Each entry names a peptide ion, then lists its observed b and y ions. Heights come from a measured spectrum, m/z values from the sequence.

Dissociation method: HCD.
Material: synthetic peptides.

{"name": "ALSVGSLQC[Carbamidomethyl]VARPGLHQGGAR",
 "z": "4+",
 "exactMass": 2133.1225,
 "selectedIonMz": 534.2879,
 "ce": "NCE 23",
 "peakList": [[185.1284,20,"b2"],[272.1605,8,"b3"],[313.1619,1,"y6++"],[371.2289,1,"b4"],[488.2576,6,"y5"],[502.9284,4,"y14+++"],[524.7916,2,"y10++"],[540.6231,6,"y15+++"],[560.3101,4,"y11++"],[569.6338,12,"y16+++"],[588.6409,98,"y17+++"],[609.8444,3,"y12++"],[621.6637,26,"y18+++"],[650.6744,100,"y19+++"],[688.3691,2,"y20+++"],[689.8597,8,"y13++"],[753.8890,7,"y14++"],[810.4310,2,"y15++"],[853.9470,2,"y16++"],[882.4578,13,"y17++"],[892.4748,1,"y9"]]}

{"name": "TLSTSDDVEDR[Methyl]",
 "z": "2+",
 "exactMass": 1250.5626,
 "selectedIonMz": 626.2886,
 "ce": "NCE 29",
 "peakList": [[189.1346,11,"y1"],[215.1390,29,"b2"],[302.1711,6,"b3"],[304.1616,4,"y2"],[433.2041,8,"y3"],[475.7067,1,"y8++"],[519.2227,1,"y9++"],[532.2725,9,"y4"],[647.2995,10,"y5"],[762.3264,14,"y6"],[849.3585,33,"y7"],[950.4061,23,"y8"],[1037.4382,100,"y9"]]}

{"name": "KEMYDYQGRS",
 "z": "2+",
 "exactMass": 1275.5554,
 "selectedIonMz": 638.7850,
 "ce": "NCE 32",
 "peakList": [[258.1448,9,"b2"],[262.1510,1,"y2"],[319.1725,6,"y3"],[389.1853,8,"b3"],[447.2310,7,"y4"],[552.2487,4,"b4"],[586.2637,3,"b9++"],[610.2944,46,"y5"],[667.2756,5,"b5"],[725.3213,38,"y6"],[830.3389,2,"b6"],[888.3846,52,"y7"],[958.3975,2,"b7"],[1019.4251,100,"y8"],[1148.4677,76,"y9"]]}

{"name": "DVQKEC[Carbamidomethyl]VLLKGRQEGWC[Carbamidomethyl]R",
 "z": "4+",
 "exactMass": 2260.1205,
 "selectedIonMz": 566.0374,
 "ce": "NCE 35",
 "peakList": [[175.1190,21,"y1"],[215.1026,31,"b2"],[300.6530,2,"b5++"],[335.1496,4,"y2"],[343.1612,7,"b3"],[380.6683,5,"b6++"],[392.8612,5,"y9+++"],[418.1794,3,"y6++"],[430.2025,2,"b7++"],[430.5559,7,"y10+++"],[468.2506,9,"y11+++"],[471.2562,2,"b4"],[496.2300,3,"y7++"],[521.2289,2,"y3"],[524.7407,56,"y8++"],[543.2866,2,"b9++"],[554.6169,8,"y13+++"],[578.2504,12,"y4"],[588.7882,90,"y9++"],[597.6312,10,"y14+++"],[600.2988,7,"b5"],[640.3295,43,"y15+++"],[645.3302,100,"y10++"],[683.0156,7,"y16+++"],[701.8723,60,"y11++"],[707.2930,1,"y5"],[751.4064,15,"y12++"],[760.3294,10,"b6"],[831.4218,21,"y13++"],[835.3516,3,"y6"],[859.3978,6,"b7"],[895.9431,28,"y14++"],[959.9905,2,"y15++"],[972.4819,2,"b8"]]}